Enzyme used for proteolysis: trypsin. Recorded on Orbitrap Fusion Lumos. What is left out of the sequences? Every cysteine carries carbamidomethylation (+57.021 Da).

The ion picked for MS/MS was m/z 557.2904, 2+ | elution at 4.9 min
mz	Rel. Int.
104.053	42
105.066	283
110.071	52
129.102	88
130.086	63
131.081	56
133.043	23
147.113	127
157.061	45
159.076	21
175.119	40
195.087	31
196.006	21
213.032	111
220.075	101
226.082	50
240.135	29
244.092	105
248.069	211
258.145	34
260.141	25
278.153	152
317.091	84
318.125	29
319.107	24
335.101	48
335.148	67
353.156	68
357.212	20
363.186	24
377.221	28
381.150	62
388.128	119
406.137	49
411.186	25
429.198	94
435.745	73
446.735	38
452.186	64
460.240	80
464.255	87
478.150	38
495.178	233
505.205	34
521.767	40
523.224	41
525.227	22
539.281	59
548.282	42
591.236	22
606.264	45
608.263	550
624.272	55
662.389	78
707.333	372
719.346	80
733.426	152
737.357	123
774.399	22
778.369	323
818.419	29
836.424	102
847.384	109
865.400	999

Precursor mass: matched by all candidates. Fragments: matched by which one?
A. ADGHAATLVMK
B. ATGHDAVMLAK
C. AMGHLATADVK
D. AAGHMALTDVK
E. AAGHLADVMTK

A, that is, ADGHAATLVMK.

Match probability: 99%
Matched peaks: y2 at 278.153, y7 at 733.426, y1 at 147.113, b8 at 737.357, b3 at 244.092, b9 at 836.424, y1-H2O at 129.102, y9(2+) at 464.255, b8-H2O at 719.346, y6 at 662.389, y8(2+) at 435.745, a4 at 353.156, b5 at 452.186, y1-NH3 at 130.086, b4 at 381.150, b7 at 624.272, immonium H at 110.071, b3-H2O at 226.082, b7-H2O at 606.264, precursor-H2O(2+) at 548.282, immonium M at 104.053, b6 at 523.224, y10(2+) at 521.767, b9-H2O at 818.419, y3 at 377.221, y2-H2O at 260.141, a2 at 159.076, int(AATL) at 357.212